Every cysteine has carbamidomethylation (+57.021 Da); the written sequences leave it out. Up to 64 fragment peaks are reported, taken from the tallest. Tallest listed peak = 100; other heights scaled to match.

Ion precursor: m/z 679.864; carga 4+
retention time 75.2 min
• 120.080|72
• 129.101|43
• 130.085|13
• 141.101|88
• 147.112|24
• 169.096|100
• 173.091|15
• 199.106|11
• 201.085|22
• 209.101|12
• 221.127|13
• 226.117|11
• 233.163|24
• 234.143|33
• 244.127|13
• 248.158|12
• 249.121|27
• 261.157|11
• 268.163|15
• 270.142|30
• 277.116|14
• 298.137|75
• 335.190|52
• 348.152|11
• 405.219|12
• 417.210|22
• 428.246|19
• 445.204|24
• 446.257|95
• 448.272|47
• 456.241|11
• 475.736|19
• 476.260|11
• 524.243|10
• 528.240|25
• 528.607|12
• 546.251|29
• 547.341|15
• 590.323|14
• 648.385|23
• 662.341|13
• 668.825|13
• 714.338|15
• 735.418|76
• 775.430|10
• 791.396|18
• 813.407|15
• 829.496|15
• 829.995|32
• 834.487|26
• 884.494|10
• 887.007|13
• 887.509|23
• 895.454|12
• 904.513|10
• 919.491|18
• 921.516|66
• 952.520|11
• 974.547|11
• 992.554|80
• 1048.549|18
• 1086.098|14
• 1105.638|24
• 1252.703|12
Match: PAEFTPAVHASLDKFLASVSTVLTSK, probability 0.99
Monoisotopic mass: 2715.4483 Da; Intensity explained: 78%; Bond coverage: 20 of 25; From protein: Hemoglobin subunit alpha (HBA1, P69905); Protein positions: 115-140
What each peak is: {"120.080": "imm F", "129.101": "y1-H2O", "130.085": "y1-NH3", "141.101": "a2", "147.112": "y1", "169.096": "b2", "173.091": "int. AE-CO", "199.106": "int. TP", "201.085": "int. AE", "209.101": "int. HA", "221.127": "int. FT-CO", "233.163": "int. FL-CO", "234.143": "y2", "244.127": "int. DK", "249.121": "int. FT", "261.157": "int. FL", "268.163": "int. PAV", "270.142": "a3", "277.116": "int. EF", "298.137": "b3", "335.190": "y3", "348.152": "int. AEF", "405.219": "int. PAVH", "417.210": "a4", "445.204": "b4", "448.272": "y4", "475.736": "b9++", "476.260": "int. PAVHA", "528.240": "b5-H2O", "546.251": "b5", "547.341": "y5", "648.385": "y6", "668.825": "b13++", "714.338": "b7", "735.418": "y7", "813.407": "b8", "834.487": "y8", "921.516": "y9", "952.520": "y18++", "974.547": "y10-H2O", "992.554": "y10", "1086.098": "y21++", "1105.638": "y11", "1252.703": "y12"}

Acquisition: The sample was prepared from Homo sapiens. The sample: clinical group: histologically normal; time: fetal; material: liver; extract: basic reversed-phase peptide fractionation; method: basic reversed-phase fractionation, LTQ Orbitrap Elite; fraction: 04. Fragmented by HCD.